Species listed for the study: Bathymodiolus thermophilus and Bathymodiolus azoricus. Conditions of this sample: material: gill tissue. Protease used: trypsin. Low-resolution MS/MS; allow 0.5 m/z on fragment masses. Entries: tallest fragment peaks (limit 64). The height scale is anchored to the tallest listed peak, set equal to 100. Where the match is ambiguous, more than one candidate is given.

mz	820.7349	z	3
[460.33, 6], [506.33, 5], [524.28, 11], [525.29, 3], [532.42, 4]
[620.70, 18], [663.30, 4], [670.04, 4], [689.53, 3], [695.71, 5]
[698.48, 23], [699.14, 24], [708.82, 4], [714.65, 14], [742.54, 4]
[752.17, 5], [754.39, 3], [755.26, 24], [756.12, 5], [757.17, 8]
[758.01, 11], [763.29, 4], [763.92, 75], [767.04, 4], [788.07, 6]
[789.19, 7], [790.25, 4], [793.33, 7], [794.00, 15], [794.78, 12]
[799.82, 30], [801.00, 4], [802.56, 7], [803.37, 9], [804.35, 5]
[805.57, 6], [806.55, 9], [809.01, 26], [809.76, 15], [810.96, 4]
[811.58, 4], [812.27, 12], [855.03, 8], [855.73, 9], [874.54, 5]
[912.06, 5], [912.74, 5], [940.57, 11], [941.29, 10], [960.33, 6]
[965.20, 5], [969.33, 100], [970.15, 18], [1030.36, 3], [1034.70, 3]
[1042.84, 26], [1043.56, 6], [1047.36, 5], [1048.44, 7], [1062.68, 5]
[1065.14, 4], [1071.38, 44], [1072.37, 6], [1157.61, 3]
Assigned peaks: 532.42 = y5; 874.54 = y8 +NLD; 670.04 = y12 2+; 698.48 = y13 2+ +G; 755.26 = y14 2+ +I; 811.58 = y15 2+ +I; 855.03 = y16 2+ +S; 912.06 = y17 2+ +N; 940.57 = y18 2+ +G; 969.33 = y19 2+ +G; 1042.84 = y20 2+ +M[+15.9949]; 1071.38 = y21 2+ +G; 714.65 = y21 3+; 524.28 = b5; 752.17 = b8 +GGN; 794.00 = b16 2+; 1157.61 = b23 2+; 525.29 = b5 13C
Assignment: GDFGM[+15.9949]GGNSIIGVHDINLDGQSIK
Match confidence: 99%
Other contenders: nothing close
Calculated monoisotopic mass: 2459.1751 Da; Precursor error: +3.2 ppm; Intensity explained: 42%; Cleavages seen: 13 of 23; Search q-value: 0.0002